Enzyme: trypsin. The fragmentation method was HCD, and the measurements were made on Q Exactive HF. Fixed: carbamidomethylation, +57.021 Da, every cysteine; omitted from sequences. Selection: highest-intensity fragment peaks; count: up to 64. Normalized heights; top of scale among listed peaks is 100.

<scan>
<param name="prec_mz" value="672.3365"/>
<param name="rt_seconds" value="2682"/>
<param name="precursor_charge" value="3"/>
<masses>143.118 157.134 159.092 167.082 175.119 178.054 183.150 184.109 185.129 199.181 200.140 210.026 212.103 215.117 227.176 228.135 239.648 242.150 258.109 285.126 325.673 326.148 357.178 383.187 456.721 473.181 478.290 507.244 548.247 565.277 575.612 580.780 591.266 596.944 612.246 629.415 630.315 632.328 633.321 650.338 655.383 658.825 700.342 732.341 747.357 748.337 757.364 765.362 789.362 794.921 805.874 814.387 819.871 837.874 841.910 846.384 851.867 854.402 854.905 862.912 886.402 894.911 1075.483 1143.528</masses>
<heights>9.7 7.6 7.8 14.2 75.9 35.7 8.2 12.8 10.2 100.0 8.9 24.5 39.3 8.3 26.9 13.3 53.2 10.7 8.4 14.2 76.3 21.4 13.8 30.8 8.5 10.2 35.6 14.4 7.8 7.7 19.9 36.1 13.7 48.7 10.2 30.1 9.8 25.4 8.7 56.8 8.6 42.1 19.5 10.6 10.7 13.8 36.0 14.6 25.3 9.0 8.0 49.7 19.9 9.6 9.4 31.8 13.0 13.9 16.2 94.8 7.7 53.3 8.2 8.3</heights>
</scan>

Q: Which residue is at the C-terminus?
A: Arginine, written R.

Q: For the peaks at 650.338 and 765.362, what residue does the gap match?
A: Spacing 115.024 -> asparagine (N) with deamidation, residue mass 115.027.

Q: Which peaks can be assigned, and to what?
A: y1 +R = 175.119; y3 +FR = 478.290; y3++ = 239.648; y5 +GD = 650.338; y5++ = 325.673; y6 +N(+0.98) = 765.362; y6++ = 383.187; y7++ +F = 456.721; y8++ +T = 507.244; y9++ +F = 580.780; y10++ +V = 630.315; y11++ +G = 658.825; y12++ +M(+15.99) = 732.341; y13++ +N = 789.362; y14++ +N = 846.384; y15++ +P = 894.911; y15+++ = 596.944; b2 +LI = 227.176; y5-H2O = 632.328; y6-H2O = 747.357; y6-NH3 = 748.337; y9-NH3 = 1143.528; y12-CH4SO++ = 700.342; y13-CH4SO++ = 757.364; y14-CH4SO++ = 814.387; y14-NH3++ = 837.874; y15-CH4SO++ = 862.912; y15-NH3++ = 886.402; a2 = 199.181; internal PN-CO = 184.109; internal PN = 212.103; internal PNN = 326.148; internal PNNM(+15.99) = 473.181

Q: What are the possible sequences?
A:
- LIPNNM(+15.99)GVFTFN(+0.98)GDFRR (99%)